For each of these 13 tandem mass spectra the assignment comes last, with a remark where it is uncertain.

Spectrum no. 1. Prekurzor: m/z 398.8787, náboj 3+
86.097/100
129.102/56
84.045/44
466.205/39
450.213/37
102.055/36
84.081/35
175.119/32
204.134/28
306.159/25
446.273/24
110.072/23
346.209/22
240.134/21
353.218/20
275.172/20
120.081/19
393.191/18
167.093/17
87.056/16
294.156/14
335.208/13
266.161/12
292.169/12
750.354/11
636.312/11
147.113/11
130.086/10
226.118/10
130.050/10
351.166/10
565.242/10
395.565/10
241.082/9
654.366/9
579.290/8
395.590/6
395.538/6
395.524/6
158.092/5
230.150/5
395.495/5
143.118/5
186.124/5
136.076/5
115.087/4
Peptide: H(+57.02)VGDLGNVAAGK (confidence 45%); or (+57.02)-HVGDLGNVAAGK (confidence 25%)
The doubt is over which residue is modified.
Peaks accounted for (first sequence):
| m/z | ion |
|---|---|
| 84.081 | imm. K-NH3 |
| 86.097 | imm. L/I |
| 87.056 | imm. N |
| 110.072 | imm. H |
| 129.102 | y1-H2O+ |
| 130.086 | y1-NH3+ |
| 147.113 | y1+ |
| 167.093 | a1+ |
| 186.124 | y2-H2O+ |
| 204.134 | y2+ |
| 266.161 | a2+ |
| 275.172 | y3+ |
| 294.156 | b2+ |
| 346.209 | y4+ |
| 466.205 | b4+ |
| 579.290 | b5+ |
| 636.312 | b6+ |
| 750.354 | b7+ |

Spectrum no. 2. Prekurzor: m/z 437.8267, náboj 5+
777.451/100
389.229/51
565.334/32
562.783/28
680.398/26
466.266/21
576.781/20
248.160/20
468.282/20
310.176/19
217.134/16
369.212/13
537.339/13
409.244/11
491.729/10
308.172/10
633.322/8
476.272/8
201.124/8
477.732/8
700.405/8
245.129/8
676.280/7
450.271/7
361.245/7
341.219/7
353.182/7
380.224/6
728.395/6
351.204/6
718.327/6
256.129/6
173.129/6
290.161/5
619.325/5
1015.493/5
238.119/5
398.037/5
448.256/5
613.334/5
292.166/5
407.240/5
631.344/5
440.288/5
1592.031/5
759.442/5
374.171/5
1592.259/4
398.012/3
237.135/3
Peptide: GIHVVEHEGGHLPFEADITK (confidence 90%)
PTMs: none | Formula: C98H149N27O30 | Monoisotopic mass: 2184.0964 Da | Protein: Beta-glucuronidase (Gusb, P06760)
Peaks accounted for:
| m/z | ion |
|---|---|
| 248.160 | y2+ |
| 290.161 | b3-H2O+ |
| 308.172 | b3+ |
| 361.245 | y3+ |
| 374.171 | int PFE |
| 389.229 | b4-H2O+ |
| 407.240 | b4+ |
| 476.272 | y4+ |
| 576.781 | b11++ |
| 633.322 | b12++ |
| 1015.493 | b10+ |

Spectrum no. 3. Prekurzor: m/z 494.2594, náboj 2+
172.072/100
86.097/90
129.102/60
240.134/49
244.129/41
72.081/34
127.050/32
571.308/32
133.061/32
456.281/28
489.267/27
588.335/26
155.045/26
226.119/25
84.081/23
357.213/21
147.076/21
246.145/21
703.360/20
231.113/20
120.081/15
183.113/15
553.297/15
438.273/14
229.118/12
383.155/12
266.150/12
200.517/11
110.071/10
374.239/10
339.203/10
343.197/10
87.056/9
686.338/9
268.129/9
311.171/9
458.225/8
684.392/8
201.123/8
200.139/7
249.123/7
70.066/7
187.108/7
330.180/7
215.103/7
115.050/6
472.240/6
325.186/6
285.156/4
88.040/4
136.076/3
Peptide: GNLDVDKLN (confidence 99%)
PTMs: none | Formula: C41H70N12O16 | Monoisotopic mass: 986.5033 Da
Peaks accounted for:
| m/z | ion |
|---|---|
| 72.081 | imm. V |
| 84.081 | imm. K-NH3 |
| 86.097 | imm. L/I |
| 87.056 | imm. N |
| 88.040 | imm. D |
| 115.050 | y1-H2O+ |
| 133.061 | y1+ |
| 155.045 | b2-NH3+ |
| 172.072 | b2+ |
| 187.108 | int DV-CO |
| 215.103 | int DV |
| 229.118 | y2-NH3+ |
| 244.129 | int DK |
| 246.145 | y2+ |
| 268.129 | b3-NH3+ |
| 285.156 | b3+ |
| 343.197 | int VDK |
| 357.213 | y3-NH3+ |
| 374.239 | y3+ |
| 383.155 | b4-NH3+ |
| 456.281 | int VDKL |
| 458.225 | int DVDK |
| 472.240 | y4-NH3+ |
| 489.267 | y4+ |
| 571.308 | y5-NH3+ |
| 588.335 | y5+ |
| 686.338 | y6-NH3+ |
| 703.360 | y6+ |

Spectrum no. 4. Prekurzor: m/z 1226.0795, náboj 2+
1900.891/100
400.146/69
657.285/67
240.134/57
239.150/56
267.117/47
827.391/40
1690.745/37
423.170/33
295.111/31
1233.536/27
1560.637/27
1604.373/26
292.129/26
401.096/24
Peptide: MYQKPIIQSEYGADAVSGLHED (confidence 90%)
PTMs: none | Formula: C107H163N27O37S | Monoisotopic mass: 2450.1424 Da | Protein: Beta-glucuronidase (Gusb, P06760)
Peaks accounted for:
| m/z | ion |
|---|---|
| 267.117 | a2+ |
| 292.129 | int YQ |
| 295.111 | b2+ |
| 400.146 | y3+ |
| 423.170 | b3+ |
| 657.285 | y6+ |
| 827.391 | y8+ |
| 1233.536 | y12+ |
| 1560.637 | y15-NH3+ |
| 1690.745 | y16+ |
| 1900.891 | y18+ |

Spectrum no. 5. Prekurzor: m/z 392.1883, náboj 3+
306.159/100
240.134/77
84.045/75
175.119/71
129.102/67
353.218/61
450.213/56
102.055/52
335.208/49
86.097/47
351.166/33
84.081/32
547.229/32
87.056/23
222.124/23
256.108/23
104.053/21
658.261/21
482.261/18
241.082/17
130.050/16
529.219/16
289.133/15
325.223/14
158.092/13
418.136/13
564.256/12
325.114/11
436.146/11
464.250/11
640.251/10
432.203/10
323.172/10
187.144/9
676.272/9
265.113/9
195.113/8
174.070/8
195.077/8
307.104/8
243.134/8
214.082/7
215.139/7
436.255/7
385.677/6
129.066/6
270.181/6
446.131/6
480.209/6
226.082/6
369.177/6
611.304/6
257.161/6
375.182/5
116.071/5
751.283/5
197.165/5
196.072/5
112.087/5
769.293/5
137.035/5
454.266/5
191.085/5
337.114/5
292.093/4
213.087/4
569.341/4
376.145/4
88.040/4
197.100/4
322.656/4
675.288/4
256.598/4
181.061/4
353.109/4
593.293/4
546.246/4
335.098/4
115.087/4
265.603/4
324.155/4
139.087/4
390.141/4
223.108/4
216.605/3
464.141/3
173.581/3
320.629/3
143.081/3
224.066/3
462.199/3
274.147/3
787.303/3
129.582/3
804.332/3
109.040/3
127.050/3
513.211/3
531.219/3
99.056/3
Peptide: E(-18.01)KIEENGSMR (confidence 85%)
PTMs: dehydration on E1 | Formula: C47H79N15O18S | Monoisotopic mass: 1173.5448 Da
Peaks accounted for:
| m/z | ion |
|---|---|
| 84.045 | a1+ |
| 84.081 | imm. K-NH3 |
| 86.097 | imm. L/I |
| 87.056 | imm. N |
| 102.055 | imm. E |
| 104.053 | imm. M |
| 112.087 | imm. R-NH3 |
| 158.092 | y1-NH3+ |
| 175.119 | y1+ |
| 197.100 | y3++ |
| 215.139 | int IE-CO |
| 216.605 | y4-H2O++ |
| 222.124 | b2-H2O+ |
| 223.108 | b2-NH3+ |
| 240.134 | b2+ |
| 243.134 | int IE |
| 289.133 | y2-NH3+ |
| 306.159 | y2+ |
| 325.223 | a3+ |
| 335.208 | b3-H2O+ |
| 353.218 | b3+ |
| 375.182 | y3-H2O+ |
| 432.203 | y4-H2O+ |
| 450.213 | y4+ |
| 454.266 | a4+ |
| 464.250 | b4-H2O+ |
| 482.261 | b4+ |
| 546.246 | y5-H2O+ |
| 547.229 | y5-NH3+ |
| 564.256 | y5+ |
| 593.293 | b5-H2O+ |
| 611.304 | b5+ |
| 675.288 | y6-H2O+ |
| 676.272 | y6-NH3+ |
| 804.332 | y7-H2O+ |

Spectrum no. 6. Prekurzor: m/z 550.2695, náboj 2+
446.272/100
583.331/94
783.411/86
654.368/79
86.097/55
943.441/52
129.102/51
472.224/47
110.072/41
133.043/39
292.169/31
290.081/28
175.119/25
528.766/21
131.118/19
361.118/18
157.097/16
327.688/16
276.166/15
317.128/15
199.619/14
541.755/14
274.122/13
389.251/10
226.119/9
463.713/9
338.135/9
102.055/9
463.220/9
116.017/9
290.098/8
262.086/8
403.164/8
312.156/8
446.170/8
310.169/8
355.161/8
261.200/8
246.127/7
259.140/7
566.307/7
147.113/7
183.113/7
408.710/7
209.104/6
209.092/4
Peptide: (+43.01)-LC(+57.02)EAHGITR (confidence 90%)
PTMs: carbamylation on the N-terminus and carbamidomethylation on C2 | Formula: C44H74N16O15S | Monoisotopic mass: 1098.5240 Da
Peaks accounted for:
| m/z | ion |
|---|---|
| 86.097 | imm. L/I |
| 102.055 | imm. E |
| 110.072 | imm. H |
| 129.102 | a1+ |
| 133.043 | imm. C(cam) |
| 157.097 | b1+ |
| 175.119 | y1+ |
| 209.104 | int AH |
| 259.140 | y2-NH3+ |
| 262.086 | int C(+57.02)E-CO |
| 276.166 | y2+ |
| 290.081 | int C(+57.02)E |
| 292.169 | y5++ |
| 317.128 | b2+ |
| 327.688 | y6++ |
| 361.118 | int C(+57.02)EA |
| 389.251 | y3+ |
| 446.170 | b3+ |
| 446.272 | y4+ |
| 463.713 | y8-NH3++ |
| 472.224 | y8++ |
| 541.755 | prec-NH3++ |
| 566.307 | y5-NH3+ |
| 583.331 | y5+ |
| 654.368 | y6+ |
| 783.411 | y7+ |
| 943.441 | y8+ |

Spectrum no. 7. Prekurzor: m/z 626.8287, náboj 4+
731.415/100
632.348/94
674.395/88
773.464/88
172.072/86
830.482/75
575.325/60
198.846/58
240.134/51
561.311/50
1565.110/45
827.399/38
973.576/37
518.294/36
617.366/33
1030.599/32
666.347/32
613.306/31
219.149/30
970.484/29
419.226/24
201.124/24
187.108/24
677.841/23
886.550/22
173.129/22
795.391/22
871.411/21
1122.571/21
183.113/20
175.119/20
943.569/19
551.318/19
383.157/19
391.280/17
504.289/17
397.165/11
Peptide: GNLDVDKLNGD(+57.02)WFSIVVASNKR (confidence 10%); or GNLDVD(+57.02)KLNGDWFSIVVASNKR (confidence 10%); or GNLDVDK(+57.02)LNGDWFSIVVASNKR (confidence 5%); or GNLDVDKLNGDWFSIVVASNK(+57.02)R (confidence 5%)
The doubt is over which residue is modified.
Peaks accounted for (first sequence):
| m/z | ion |
|---|---|
| 172.072 | b2+ |
| 175.119 | y1+ |
| 383.157 | b4-NH3+ |
| 419.226 | b8-H2O++ |
| 504.289 | y4+ |
| 575.325 | y5+ |
| 674.395 | y6+ |
| 773.464 | y7+ |
| 886.550 | y8+ |
| 973.576 | y9+ |

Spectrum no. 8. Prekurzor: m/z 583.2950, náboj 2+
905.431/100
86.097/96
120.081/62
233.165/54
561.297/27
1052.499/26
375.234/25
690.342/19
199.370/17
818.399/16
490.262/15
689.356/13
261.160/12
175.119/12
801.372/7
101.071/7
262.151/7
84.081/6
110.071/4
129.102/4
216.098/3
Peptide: IFSQQ(+0.98)ADLSR (confidence 80%); or IFSQ(+0.98)QADLSR (confidence 20%)
The doubt is over which residue is modified.
Peaks accounted for (first sequence):
| m/z | ion |
|---|---|
| 86.097 | imm. L/I |
| 101.071 | imm. Q |
| 120.081 | imm. F |
| 175.119 | y1+ |
| 216.098 | int SQ |
| 233.165 | a2+ |
| 261.160 | b2+ |
| 262.151 | y2+ |
| 375.234 | y3+ |
| 490.262 | y4+ |
| 561.297 | y5+ |
| 690.342 | y6+ |
| 801.372 | y7-NH3+ |
| 818.399 | y7+ |
| 905.431 | y8+ |
| 1052.499 | y9+ |

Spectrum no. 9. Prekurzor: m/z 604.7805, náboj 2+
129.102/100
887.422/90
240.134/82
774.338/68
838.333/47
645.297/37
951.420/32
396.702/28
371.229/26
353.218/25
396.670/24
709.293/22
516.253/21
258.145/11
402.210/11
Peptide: EKIEENGSM(+15.99)R (confidence 60%); or EKIEQN(+0.98)GSM(+15.99)R (confidence 20%); or EKIEQ(+0.98)NGSM(+15.99)R (confidence 5%)
Peaks accounted for (first sequence):
| m/z | ion |
|---|---|
| 240.134 | b2-H2O+ |
| 258.145 | b2+ |
| 353.218 | b3-H2O+ |
| 371.229 | b3+ |
| 402.210 | y4-CH4SO+ |
| 516.253 | y5-CH4SO+ |
| 645.297 | y6-CH4SO+ |
| 709.293 | y6+ |
| 774.338 | y7-CH4SO+ |
| 838.333 | y7+ |
| 887.422 | y8-CH4SO+ |
| 951.420 | y8+ |

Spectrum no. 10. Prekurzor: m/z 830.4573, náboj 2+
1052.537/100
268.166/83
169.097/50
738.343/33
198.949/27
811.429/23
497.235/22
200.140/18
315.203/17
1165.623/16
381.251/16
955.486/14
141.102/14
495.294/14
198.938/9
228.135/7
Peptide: NLPAVLPGSPGLNDPAK (confidence 90%)
PTMs: none | Formula: C74H122N20O23 | Monoisotopic mass: 1658.8992 Da
Peaks accounted for:
| m/z | ion |
|---|---|
| 141.102 | int PA-CO |
| 169.097 | int PA |
| 200.140 | a2+ |
| 228.135 | b2+ |
| 268.166 | int PAV |
| 315.203 | y3+ |
| 381.251 | int LPAV |
| 495.294 | b5+ |
| 497.235 | int PGLND |
| 811.429 | y8+ |
| 955.486 | y10+ |
| 1052.537 | y11+ |
| 1165.623 | y12+ |

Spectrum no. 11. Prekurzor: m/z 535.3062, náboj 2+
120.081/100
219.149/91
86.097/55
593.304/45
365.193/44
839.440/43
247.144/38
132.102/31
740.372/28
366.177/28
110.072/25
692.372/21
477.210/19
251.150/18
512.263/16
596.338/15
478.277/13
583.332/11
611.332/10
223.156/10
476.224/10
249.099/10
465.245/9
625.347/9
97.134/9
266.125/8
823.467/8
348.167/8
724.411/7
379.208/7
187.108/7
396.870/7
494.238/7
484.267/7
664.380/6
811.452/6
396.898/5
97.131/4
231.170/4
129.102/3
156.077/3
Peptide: VFVQHIDVL (confidence 99%)
PTMs: none | Formula: C51H80N12O13 | Monoisotopic mass: 1068.5968 Da
Peaks accounted for:
| m/z | ion |
|---|---|
| 86.097 | imm. L/I |
| 110.072 | imm. H |
| 120.081 | imm. F |
| 132.102 | y1+ |
| 219.149 | a2+ |
| 223.156 | int HI-CO |
| 231.170 | y2+ |
| 247.144 | b2+ |
| 251.150 | int HI |
| 266.125 | int QH |
| 365.193 | int VQH |
| 366.177 | int HID |
| 379.208 | int QHI |
| 465.245 | int HIDV |
| 478.277 | int VQHI |
| 494.238 | int QHID |
| 512.263 | int FVQH |
| 583.332 | a5+ |
| 596.338 | y5+ |
| 611.332 | b5+ |
| 724.411 | b6+ |
| 823.467 | y7+ |
| 839.440 | b7+ |

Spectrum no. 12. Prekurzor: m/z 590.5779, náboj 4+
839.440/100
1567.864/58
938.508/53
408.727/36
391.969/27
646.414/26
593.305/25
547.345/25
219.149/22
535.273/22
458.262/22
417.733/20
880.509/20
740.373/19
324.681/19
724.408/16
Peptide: RPSGHLVSVLSGSEASFVSSLIK picked at isotope +2 (confidence 90%)
PTMs: none | Formula: C104H173N29O33 | Monoisotopic mass: 2356.2751 Da | Protein: Regenerating islet-derived protein 3-gamma (Reg3g, P42854)
Peaks accounted for:
| m/z | ion |
|---|---|
| 324.681 | b6++ |
| 408.727 | b8-H2O++ |
| 417.733 | b8++ |
| 458.262 | b9-H2O++ |
| 535.273 | b5+ |
| 547.345 | y5+ |
| 646.414 | y6+ |
| 880.509 | y8+ |

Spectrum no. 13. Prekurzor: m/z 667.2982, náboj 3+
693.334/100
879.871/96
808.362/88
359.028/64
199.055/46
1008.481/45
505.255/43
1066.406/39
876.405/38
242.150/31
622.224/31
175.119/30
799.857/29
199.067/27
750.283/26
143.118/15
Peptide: C(+57.02)SKESNAELTADC(+57.02)ETKR picked at isotope +1 (confidence 75%); or C(+57.02)SKESN(+0.98)AELTADC(+57.02)ETKR (confidence 10%)
Deamidation and a 13C precursor both add about 1 Da.
Peaks accounted for (first sequence):
| m/z | ion |
|---|---|
| 175.119 | y1+ |
| 693.334 | y5+ |
| 808.362 | y6+ |
| 876.405 | y15++ |

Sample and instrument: Organism: Rattus norvegicus. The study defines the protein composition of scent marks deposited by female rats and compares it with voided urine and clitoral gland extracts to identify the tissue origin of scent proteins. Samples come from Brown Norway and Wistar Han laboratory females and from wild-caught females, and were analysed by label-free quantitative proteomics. Enzyme: trypsin.